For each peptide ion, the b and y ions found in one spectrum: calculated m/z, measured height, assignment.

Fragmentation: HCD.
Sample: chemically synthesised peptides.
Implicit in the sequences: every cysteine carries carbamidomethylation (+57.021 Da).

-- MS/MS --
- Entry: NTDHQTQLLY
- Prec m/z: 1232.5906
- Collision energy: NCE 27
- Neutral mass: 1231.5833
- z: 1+
n  m/e  norm. int.  annotation
1  468.184  21  b4
2  596.242  56  b5
3  697.290  35  b6
4  765.414  3  y6
5  825.349  56  b7
6  902.473  15  y7
7  938.433  100  b8
8  1017.500  5  y8
9  1051.517  93  b9
10  1118.548  3  y9

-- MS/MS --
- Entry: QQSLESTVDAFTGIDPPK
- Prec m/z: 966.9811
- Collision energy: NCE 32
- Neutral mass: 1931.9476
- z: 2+
n  m/e  norm. int.  annotation
1  147.113  3  y1
2  244.166  13  y2
3  257.124  11  b2
4  341.218  100  y3
5  344.156  6  b3
6  456.245  7  y4
7  457.241  3  b4
8  586.283  2  b5
9  626.351  5  y6
10  727.398  6  y7
11  874.467  6  y8
12  945.504  7  y9
13  1060.531  13  y10
14  1159.599  7  y11
15  1260.647  5  y12
16  1347.679  10  y13
17  1476.722  5  y14
18  1477.717  5  b14
19  1676.838  2  y16

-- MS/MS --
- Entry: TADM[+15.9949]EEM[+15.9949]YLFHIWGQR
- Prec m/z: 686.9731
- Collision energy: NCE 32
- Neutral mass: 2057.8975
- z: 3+
n  m/e  norm. int.  annotation
1  173.092  93  b2
2  175.119  73  y1
3  288.119  60  b3
4  360.199  48  y3
5  398.714  36  y6(2+)
6  546.278  100  y4
7  659.362  69  y5
8  683.840  16  y10(2+)
9  748.361  17  y11(2+)
10  796.421  84  y6
11  812.882  19  y12(2+)
12  886.400  19  y13(2+)
13  943.490  65  y7
14  1056.574  23  y8

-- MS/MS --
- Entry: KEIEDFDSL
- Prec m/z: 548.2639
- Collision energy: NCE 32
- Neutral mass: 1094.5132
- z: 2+
n  m/e  norm. int.  annotation
1  132.102  94  y1
2  219.134  92  y2
3  258.145  13  b2
4  308.153  1  b5(2+)
5  334.161  3  y3
6  371.229  34  b3
7  439.201  2  b7(2+)
8  481.229  2  y4
9  482.717  2  b8(2+)
10  500.271  25  b4
11  615.298  76  b5
12  762.367  43  b6
13  877.394  100  b7
14  964.426  31  b8

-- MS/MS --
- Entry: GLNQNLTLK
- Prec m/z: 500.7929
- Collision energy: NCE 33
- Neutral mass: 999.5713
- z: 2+
n  m/e  norm. int.  annotation
1  147.113  75  y1
2  171.113  38  b2
3  260.197  38  y2
4  285.156  9  b3
5  361.245  47  y3
6  413.214  7  b4
7  474.329  20  y4
8  588.372  49  y5
9  716.430  33  y6
10  830.473  100  y7

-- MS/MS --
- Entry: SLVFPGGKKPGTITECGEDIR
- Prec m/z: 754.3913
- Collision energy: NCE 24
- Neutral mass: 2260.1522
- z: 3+
n  m/e  norm. int.  annotation
1  175.119  4  y1
2  201.123  29  b2
3  288.203  47  y2
4  300.192  63  b3
5  447.260  15  b4
6  589.294  3  y5
7  749.325  18  y6
8  859.431  6  y16(2+)
9  907.957  100  y17(2+)
10  979.415  6  y8
11  981.491  26  y18(2+)
12  987.485  31  b19(2+)
13  1031.025  5  y19(2+)
14  1347.621  9  y12

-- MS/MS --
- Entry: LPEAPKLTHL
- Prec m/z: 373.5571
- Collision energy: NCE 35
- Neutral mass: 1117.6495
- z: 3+
n  m/e  norm. int.  annotation
1  132.102  14  y1
2  211.144  5  b2
3  269.161  100  y2
4  306.197  4  y5(2+)
5  354.724  28  y6(2+)
6  370.208  54  y3
7  390.242  8  y7(2+)
8  483.293  30  y4
9  503.290  6  y9(2+)
10  611.388  22  y5
11  708.440  41  y6
12  779.477  16  y7
13  908.520  6  y8

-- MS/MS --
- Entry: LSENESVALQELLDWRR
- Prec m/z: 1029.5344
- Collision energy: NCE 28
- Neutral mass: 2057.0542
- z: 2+
n  m/e  norm. int.  annotation
1  175.119  18  y1
2  517.299  100  y3
3  632.326  5  y4
4  650.362  2  y10(2+)
5  743.412  23  y12(2+)
6  745.410  2  y5
7  759.352  6  b7
8  807.934  2  y13(2+)
9  830.389  5  b8
10  858.494  9  y6
11  864.955  29  y14(2+)
12  929.476  7  y15(2+)
13  943.473  3  b9
14  972.992  5  y16(2+)
15  1071.532  2  b10
16  1115.596  2  y8
17  1200.574  5  b11
18  1313.658  2  b12
19  1541.769  14  b14

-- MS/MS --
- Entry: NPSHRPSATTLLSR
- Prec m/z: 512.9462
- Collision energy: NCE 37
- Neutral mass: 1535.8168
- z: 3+
n  m/e  norm. int.  annotation
1  175.119  17  y1
2  188.121  1  y3(2+)
3  212.103  7  b2
4  244.663  1  y4(2+)
5  262.151  11  y2
6  299.135  1  b3
7  375.235  30  y3
8  388.694  1  b7(2+)
9  473.272  2  y9(2+)
10  488.319  27  y4
11  525.260  1  b10(2+)
12  551.322  15  y10(2+)
13  589.367  25  y5
14  592.295  1  b5
15  619.852  100  y11(2+)
16  663.368  78  y12(2+)
17  690.414  11  y6
18  711.894  17  y13(2+)
19  761.452  4  y7
20  847.417  1  b8
21  848.484  4  y8
22  945.536  27  y9

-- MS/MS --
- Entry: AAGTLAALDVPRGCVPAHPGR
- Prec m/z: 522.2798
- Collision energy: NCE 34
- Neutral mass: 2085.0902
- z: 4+
n  m/e  norm. int.  annotation
1  143.081  52  b2
2  165.100  3  y3(2+)
3  175.119  18  y1
4  200.103  15  b3
5  232.140  2  y2
6  233.630  12  y4(2+)
7  301.151  14  b4
8  317.675  27  y6(2+)
9  329.193  43  y3
10  414.235  8  b5
11  434.900  21  y12(3+)
12  447.224  3  y8(2+)
13  466.252  12  y4
14  473.242  6  y13(3+)
15  510.937  30  y14(3+)
16  534.616  34  y15(3+)
17  537.289  9  y5
18  558.295  24  y16(3+)
19  595.990  5  y17(3+)
20  602.312  51  y11(2+)
21  634.342  44  y6
22  651.846  67  y12(2+)
23  677.351  5  b14(2+)
24  709.359  100  y13(2+)
25  765.902  73  y14(2+)
26  801.420  91  y15(2+)
27  836.939  74  y16(2+)
28  893.481  12  y17(2+)
29  950.463  4  y9

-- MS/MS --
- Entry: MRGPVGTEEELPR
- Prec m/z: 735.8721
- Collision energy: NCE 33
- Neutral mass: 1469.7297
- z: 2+
n  m/e  norm. int.  annotation
1  175.119  54  y1
2  272.172  70  y2
3  288.149  49  b2
4  345.170  12  b3
5  385.256  73  y3
6  514.298  39  y4
7  541.292  9  b5
8  543.748  8  b10(2+)
9  563.791  11  y10(2+)
10  592.301  13  y11(2+)
11  643.341  35  y5
12  670.352  10  y12(2+)
13  699.361  8  b7
14  772.384  8  y6
15  828.403  25  b8
16  873.431  20  y7
17  930.453  64  y8
18  957.446  42  b9
19  1029.521  6  y9
20  1086.488  89  b10
21  1126.574  28  y10
22  1183.595  100  y11
23  1199.573  53  b11
24  1296.625  8  b12